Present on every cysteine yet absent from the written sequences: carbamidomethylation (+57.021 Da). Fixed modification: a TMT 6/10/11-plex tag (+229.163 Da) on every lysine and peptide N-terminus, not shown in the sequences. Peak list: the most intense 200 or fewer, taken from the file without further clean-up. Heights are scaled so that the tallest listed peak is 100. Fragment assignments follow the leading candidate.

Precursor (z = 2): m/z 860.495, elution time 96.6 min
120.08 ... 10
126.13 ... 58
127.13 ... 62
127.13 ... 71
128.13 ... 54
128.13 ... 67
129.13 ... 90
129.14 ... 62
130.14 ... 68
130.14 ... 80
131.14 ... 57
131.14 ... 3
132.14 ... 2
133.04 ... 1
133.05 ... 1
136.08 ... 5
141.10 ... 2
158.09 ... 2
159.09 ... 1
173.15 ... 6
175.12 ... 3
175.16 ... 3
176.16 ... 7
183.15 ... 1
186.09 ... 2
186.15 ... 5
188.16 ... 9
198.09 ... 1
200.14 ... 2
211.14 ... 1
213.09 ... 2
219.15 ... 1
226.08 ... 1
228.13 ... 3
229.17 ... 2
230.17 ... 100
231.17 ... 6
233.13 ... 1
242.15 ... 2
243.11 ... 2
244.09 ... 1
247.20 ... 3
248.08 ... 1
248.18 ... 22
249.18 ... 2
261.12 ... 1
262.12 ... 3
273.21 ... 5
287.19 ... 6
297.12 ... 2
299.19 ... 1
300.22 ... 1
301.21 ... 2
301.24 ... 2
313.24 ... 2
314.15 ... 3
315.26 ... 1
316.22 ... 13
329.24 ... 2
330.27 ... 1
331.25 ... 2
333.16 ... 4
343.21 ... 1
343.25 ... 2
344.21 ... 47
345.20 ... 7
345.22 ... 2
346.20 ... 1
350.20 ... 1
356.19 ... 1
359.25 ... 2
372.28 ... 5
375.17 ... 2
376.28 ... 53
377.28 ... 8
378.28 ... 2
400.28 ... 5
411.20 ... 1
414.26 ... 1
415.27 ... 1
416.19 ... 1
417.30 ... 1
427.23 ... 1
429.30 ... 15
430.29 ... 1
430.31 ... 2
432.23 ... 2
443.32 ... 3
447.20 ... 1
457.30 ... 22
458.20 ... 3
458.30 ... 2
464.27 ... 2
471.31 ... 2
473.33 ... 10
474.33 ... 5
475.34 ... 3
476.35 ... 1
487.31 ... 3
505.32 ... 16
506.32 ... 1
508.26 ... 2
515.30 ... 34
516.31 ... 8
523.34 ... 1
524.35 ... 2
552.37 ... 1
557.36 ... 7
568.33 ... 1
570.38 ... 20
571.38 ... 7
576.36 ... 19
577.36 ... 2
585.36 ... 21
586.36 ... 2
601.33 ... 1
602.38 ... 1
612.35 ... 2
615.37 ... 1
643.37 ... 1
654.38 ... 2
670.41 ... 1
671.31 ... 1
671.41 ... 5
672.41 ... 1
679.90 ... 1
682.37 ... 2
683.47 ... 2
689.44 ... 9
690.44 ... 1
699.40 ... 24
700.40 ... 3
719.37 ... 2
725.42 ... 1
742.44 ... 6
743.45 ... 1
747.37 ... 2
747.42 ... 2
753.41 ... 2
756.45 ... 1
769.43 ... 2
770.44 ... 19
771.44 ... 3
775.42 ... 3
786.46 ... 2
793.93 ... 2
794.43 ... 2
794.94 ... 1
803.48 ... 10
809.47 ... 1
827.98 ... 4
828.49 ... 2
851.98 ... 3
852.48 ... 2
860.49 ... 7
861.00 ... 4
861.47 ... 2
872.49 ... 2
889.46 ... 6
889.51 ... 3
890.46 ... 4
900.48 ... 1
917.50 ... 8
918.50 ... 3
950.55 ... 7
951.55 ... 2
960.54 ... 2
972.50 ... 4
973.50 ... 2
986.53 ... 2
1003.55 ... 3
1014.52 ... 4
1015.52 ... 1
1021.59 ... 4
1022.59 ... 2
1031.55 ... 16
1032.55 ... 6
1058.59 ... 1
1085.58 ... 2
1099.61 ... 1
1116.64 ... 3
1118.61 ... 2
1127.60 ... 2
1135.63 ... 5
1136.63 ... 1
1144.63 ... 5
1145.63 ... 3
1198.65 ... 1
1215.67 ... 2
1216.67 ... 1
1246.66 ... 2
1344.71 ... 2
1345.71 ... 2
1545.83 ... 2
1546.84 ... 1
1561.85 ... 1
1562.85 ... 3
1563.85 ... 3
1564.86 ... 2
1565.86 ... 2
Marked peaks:
376.28,y1
505.32,y2
576.36,y3
689.44,y4
803.48,y5
950.55,y6
1021.59,y7
1135.63,y8
344.21,b1
457.30,b2
585.36,b3
699.40,b4
770.44,b5
917.50,b6
1031.55,b7
1144.63,b8
1215.67,b9
1344.71,b10
359.25,y1-NH3
487.31,y2-H2O
786.46,y5-NH3
1118.61,y8-NH3
1246.66,y9-NH3
682.37,b4-NH3
753.41,b5-NH3
900.48,b6-NH3
1014.52,b7-NH3
1127.60,b8-NH3
1198.65,b9-NH3
316.22,a1
429.30,a2
557.36,a3
671.41,a4
742.44,a5
889.51,a6
1003.55,a7
1116.64,a8
851.98,parent-NH3^2
860.49,parent^2
158.09,internal NA-CO
186.09,internal NA
200.14,internal NL-CO
228.13,internal NL
242.15,internal LQ
243.11,internal QN
262.12,internal FN
314.15,internal QNA
333.16,internal NAF
356.19,internal LQN
427.23,internal LQNA
447.20,internal NAFN
120.08,Imm-F
230.17,tag ion
126.13,reporter ion
127.13,reporter ion
127.13,reporter ion
128.13,reporter ion
128.13,reporter ion
129.13,reporter ion
129.14,reporter ion
130.14,reporter ion
130.14,reporter ion
131.14,reporter ion
131.14,reporter ion
132.14,reporter ion isotope
231.17,tag ion isotope
345.22,b1 isotope
377.28,y1 isotope
378.28,y1 2nd isotope
430.31,a2 isotope
458.30,b2 isotope
506.32,y2 isotope
577.36,y3 isotope
586.36,b3 isotope
672.41,a4 isotope
690.44,y4 isotope
700.40,b4 isotope
743.45,a5 isotope
771.44,b5 isotope
852.48,parent-NH3^2 isotope
861.00,parent^2 isotope
918.50,b6 isotope
951.55,y6 isotope
1015.52,b7-NH3 isotope
1022.59,y7 isotope
1032.55,b7 isotope
1136.63,y8 isotope
1145.63,b8 isotope
1216.67,b9 isotope
1345.71,b10 isotope
Possible peptides:
- NLQNAFNLAEK [99%]
Elemental formula: C71[13C]8H128N18[15N]2O22
Calculated mass: 1718.9721 Da
Cleavages seen: 10 of 10
Species: Mus musculus
Order taken from the database: none

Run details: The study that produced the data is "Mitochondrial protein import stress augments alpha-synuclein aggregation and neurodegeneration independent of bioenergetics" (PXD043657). Taxonomy: Mus musculus. Mouse model of Parkinson disease expressing A53T alpha-synuclein was compared with the same model carrying a mild mitochondrial protein import clogger (Ant1 mutant). Detergent-insoluble fractions of spinal cord were analysed by TMT proteomics to find co-aggregating mitochondrial proteins. Experimental condition: material: spinal cord, Triton X-100 insoluble fraction; extract: 0.5% Triton X-100 insoluble fraction. Cleavage enzyme: trypsin. Instrument | Orbitrap Fusion Lumos.